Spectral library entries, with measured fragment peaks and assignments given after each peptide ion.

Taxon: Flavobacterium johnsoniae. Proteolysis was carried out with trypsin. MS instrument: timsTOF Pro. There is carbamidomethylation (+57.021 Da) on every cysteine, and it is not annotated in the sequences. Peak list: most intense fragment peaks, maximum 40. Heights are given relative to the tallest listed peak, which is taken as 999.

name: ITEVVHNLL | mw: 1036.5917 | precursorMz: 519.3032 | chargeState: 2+
mass/charge | RA | Ion
:--- | :--- | :---
201.131 | 80 | 
220.116 | 72 | 
326.172 | 207 | b3-H2O
351.177 | 91 | internal VHN
383.220 | 123 | 
439.754 | 116 | 
454.248 | 85 | y8-NH3++
464.259 | 75 | internal VHNL
465.250 | 71 | 
480.730 | 76 | 
489.257 | 67 | 
496.282 | 475 | y4
538.307 | 67 | 
561.282 | 233 | 
563.333 | 85 | 
566.290 | 145 | 
571.320 | 65 | 
579.282 | 441 | 
595.358 | 86 | y5
596.354 | 108 | 
620.373 | 67 | 
677.406 | 87 | y6-NH3
680.332 | 260 | 
692.368 | 155 | 
694.426 | 59 | y6
695.428 | 165 | 
761.439 | 107 | 
765.425 | 67 | a7
776.418 | 270 | 
790.370 | 72 | 
793.417 | 437 | b7
805.451 | 199 | y7-H2O
823.469 | 406 | y7
879.506 | 75 | 
906.483 | 302 | 
907.498 | 209 | y8-NH3
923.464 | 59 | 
924.511 | 999 | y8
927.520 | 70 | 
935.496 | 78 | 
//
Confidence: very high